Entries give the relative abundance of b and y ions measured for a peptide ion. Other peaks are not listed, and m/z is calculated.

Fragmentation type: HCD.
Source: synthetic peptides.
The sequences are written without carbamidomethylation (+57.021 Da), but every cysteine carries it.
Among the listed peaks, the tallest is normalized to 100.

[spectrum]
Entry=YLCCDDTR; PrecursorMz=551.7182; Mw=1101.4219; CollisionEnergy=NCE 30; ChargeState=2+
175.119 [3.9] = y1; 276.167 [16.4] = y2; 277.155 [13.3] = b2; 391.194 [6.5] = y3
413.645 [28.7] = y6 2+; 437.185 [3.9] = b3; 470.187 [6.6] = y7 2+; 506.221 [10.9] = y4
666.251 [34.8] = y5; 826.282 [100.0] = y6; 827.270 [28.4] = b6; 939.366 [15.2] = y7

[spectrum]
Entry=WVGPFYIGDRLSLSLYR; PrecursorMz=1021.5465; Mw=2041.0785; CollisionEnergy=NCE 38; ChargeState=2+
175.119 [100.0] = y1; 286.155 [15.9] = b2; 338.182 [11.6] = y2; 343.176 [4.4] = b3
451.266 [3.2] = y3; 504.303 [50.9] = y8 2+; 538.298 [11.7] = y4; 561.817 [4.1] = y9 2+
646.870 [3.7] = y11 2+; 651.382 [5.5] = y5; 728.401 [4.2] = y12 2+; 738.414 [19.7] = y6
750.361 [3.9] = b6; 850.462 [12.9] = y14 2+; 851.499 [28.9] = y7; 878.973 [36.5] = y15 2+
928.507 [15.0] = y16 2+; 1007.600 [19.2] = y8

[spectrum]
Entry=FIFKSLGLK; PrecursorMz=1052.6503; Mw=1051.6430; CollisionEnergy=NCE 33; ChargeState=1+
147.113 [5.4] = y1; 260.197 [4.1] = y2; 261.160 [62.1] = b2; 317.218 [19.2] = y3
408.228 [20.9] = b3; 430.302 [29.5] = y4; 517.334 [100.0] = y5; 536.323 [17.4] = b4
623.355 [55.4] = b5; 645.429 [39.9] = y6; 736.439 [28.6] = b6; 792.498 [48.7] = y7
793.461 [27.4] = b7; 905.582 [4.0] = y8; 906.545 [32.0] = b8

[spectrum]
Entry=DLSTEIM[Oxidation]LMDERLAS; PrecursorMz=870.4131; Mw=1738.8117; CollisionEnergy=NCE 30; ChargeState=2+
229.118 [59.5] = b2; 316.150 [30.8] = b3; 446.272 [11.9] = y4; 546.241 [36.2] = b5
575.315 [63.0] = y5; 690.342 [71.4] = y6; 806.360 [13.3] = b7; 821.382 [73.8] = y7
919.444 [11.2] = b8; 934.466 [70.0] = y8; 1081.502 [100.0] = y9; 1194.586 [59.3] = y10
1323.628 [32.1] = y11; 1424.676 [16.6] = y12; 1511.708 [19.9] = y13

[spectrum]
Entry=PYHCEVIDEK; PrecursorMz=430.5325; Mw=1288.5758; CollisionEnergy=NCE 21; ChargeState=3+
147.113 [8.5] = y1; 199.595 [2.1] = b3 2+; 252.637 [2.9] = y4 2+; 276.155 [72.2] = y2
279.610 [4.8] = b4 2+; 344.131 [35.6] = b5 2+; 391.182 [11.5] = y3; 393.666 [35.2] = b6 2+
398.182 [11.5] = b3; 446.708 [12.9] = y7 2+; 450.208 [6.9] = b7 2+; 504.266 [28.8] = y4
507.721 [100.0] = b8 2+; 515.237 [3.0] = y8 2+; 558.213 [2.4] = b4; 572.242 [3.2] = b9 2+
596.769 [19.1] = y9 2+; 603.335 [15.1] = y5; 687.255 [13.0] = b5; 732.377 [3.8] = y6
786.324 [15.3] = b6; 892.408 [2.5] = y7; 899.408 [1.9] = b7; 1014.435 [1.0] = b8

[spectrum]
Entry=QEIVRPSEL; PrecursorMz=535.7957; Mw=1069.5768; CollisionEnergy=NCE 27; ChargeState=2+
132.102 [42.4] = y1; 258.108 [31.0] = b2; 371.193 [10.5] = b3; 407.245 [11.1] = y7 2+
445.229 [32.9] = y4; 601.330 [92.4] = y5; 700.399 [94.5] = y6; 813.483 [100.0] = y7
939.489 [9.8] = b8; 942.525 [13.9] = y8

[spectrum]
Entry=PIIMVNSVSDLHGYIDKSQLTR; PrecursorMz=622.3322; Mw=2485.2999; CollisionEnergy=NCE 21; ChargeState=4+
211.144 [55.4] = b2; 324.228 [21.4] = b3; 366.722 [6.1] = y6 2+; 439.902 [9.1] = y11 3+
455.269 [6.1] = b4; 477.597 [12.6] = y12 3+; 544.950 [6.4] = y14 3+; 554.337 [6.3] = b5
577.972 [7.8] = y15 3+; 590.820 [19.6] = y10 2+; 606.983 [14.9] = y16 3+; 644.997 [15.2] = y17 3+
653.845 [5.8] = b12 2+; 659.349 [16.1] = y11 2+; 678.020 [47.0] = y18 3+; 721.700 [53.8] = y19 3+
759.395 [100.0] = y20 3+; 763.887 [9.2] = b14 2+; 773.405 [15.1] = y13 2+; 816.921 [45.2] = y14 2+
866.455 [12.2] = y15 2+; 909.971 [15.3] = y16 2+; 966.992 [20.5] = y17 2+; 1016.527 [19.9] = y18 2+

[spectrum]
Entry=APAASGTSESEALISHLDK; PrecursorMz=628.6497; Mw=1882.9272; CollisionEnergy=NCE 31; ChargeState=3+
147.113 [29.6] = y1; 169.097 [78.7] = b2; 240.134 [63.9] = b3; 262.140 [14.5] = y2
300.161 [5.2] = y5 2+; 311.171 [23.9] = b4; 356.703 [9.3] = y6 2+; 375.224 [18.5] = y3
398.203 [9.8] = b5; 413.245 [12.9] = y7 2+; 448.764 [6.4] = y8 2+; 512.283 [31.1] = y4
513.285 [8.4] = y9 2+; 556.273 [9.5] = b7; 556.801 [9.6] = y10 2+; 599.315 [100.0] = y5
664.838 [8.8] = y12 2+; 712.399 [80.9] = y6; 715.362 [14.2] = y13 2+; 743.873 [19.9] = y14 2+
772.347 [22.1] = b9; 787.389 [41.6] = y15 2+; 822.907 [39.6] = y16 2+; 825.483 [44.5] = y7
858.426 [58.6] = y17 2+; 896.520 [39.4] = y8; 988.422 [17.8] = b11; 1025.563 [12.7] = y9
1112.595 [19.5] = y10

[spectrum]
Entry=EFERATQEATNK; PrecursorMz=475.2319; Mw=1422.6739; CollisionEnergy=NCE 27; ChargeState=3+
147.113 [9.6] = y1; 217.124 [3.0] = y4 2+; 261.156 [24.8] = y2; 277.118 [3.8] = b2
345.674 [5.1] = y6 2+; 362.203 [36.9] = y3; 396.198 [2.6] = y7 2+; 431.706 [0.6] = b7 2+
433.241 [72.9] = y4; 496.228 [1.1] = b8 2+; 509.767 [25.6] = y9 2+; 562.283 [100.0] = y5
574.289 [64.4] = y10 2+; 633.299 [2.7] = b5; 647.823 [19.1] = y11 2+; 690.342 [34.0] = y6
734.347 [5.9] = b6; 791.389 [5.7] = y7; 862.405 [4.4] = b7; 862.427 [4.4] = y8
991.448 [1.2] = b8

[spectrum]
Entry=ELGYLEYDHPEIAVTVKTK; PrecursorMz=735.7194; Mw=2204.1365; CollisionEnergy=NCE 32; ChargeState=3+
147.113 [15.9] = y1; 243.134 [49.0] = b2; 248.160 [50.0] = y2; 300.155 [19.1] = b3
376.255 [39.9] = y3; 463.219 [9.0] = b4; 475.324 [14.0] = y4; 543.332 [11.4] = y10 2+
576.372 [27.5] = y5; 609.277 [3.2] = b10 2+; 611.861 [33.2] = y11 2+; 669.375 [13.4] = y12 2+
675.440 [12.3] = y6; 746.477 [18.1] = y7; 750.906 [33.8] = y13 2+; 815.428 [45.2] = y14 2+
859.561 [9.9] = y8; 871.970 [62.4] = y15 2+; 953.501 [8.6] = y16 2+; 982.012 [38.8] = y17 2+
988.604 [5.0] = y9; 1085.656 [100.0] = y10; 1217.547 [6.6] = b10; 1222.715 [8.0] = y11
1337.742 [5.2] = y12; 1500.806 [3.3] = y13

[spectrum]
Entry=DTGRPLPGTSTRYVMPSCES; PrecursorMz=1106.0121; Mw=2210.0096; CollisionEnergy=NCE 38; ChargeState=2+
217.082 [36.1] = b2; 395.123 [15.5] = y3; 430.204 [73.2] = b4; 579.208 [56.6] = y5
620.326 [17.2] = b12 2+; 640.341 [22.3] = b6; 701.857 [7.0] = b13 2+; 710.248 [14.3] = y6
737.394 [15.0] = b7; 816.912 [10.4] = b15 2+; 895.463 [10.1] = b9; 982.495 [10.6] = b10
1048.499 [100.0] = y19 2+; 1053.491 [18.1] = b19 2+; 1571.683 [9.4] = y14

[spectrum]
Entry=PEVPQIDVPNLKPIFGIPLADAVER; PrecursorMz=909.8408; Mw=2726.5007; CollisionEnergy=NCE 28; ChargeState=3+
175.119 [7.5] = y1; 227.103 [74.0] = b2; 326.171 [63.5] = b3; 435.738 [11.7] = y8 2+
551.282 [4.2] = b5; 664.366 [10.6] = b6; 699.393 [9.8] = y13 2+; 770.940 [5.4] = b14 2+
779.393 [9.0] = b7; 870.468 [52.9] = y8; 878.462 [20.6] = b8; 925.530 [23.6] = y17 2+
929.527 [6.1] = b17 2+; 975.065 [16.3] = y18 2+; 1032.578 [12.5] = y19 2+; 1040.573 [12.7] = y10
1089.120 [11.3] = y20 2+; 1187.642 [12.9] = y11; 1201.676 [100.0] = y22 2+; 1251.210 [7.1] = y23 2+
1397.779 [41.2] = y13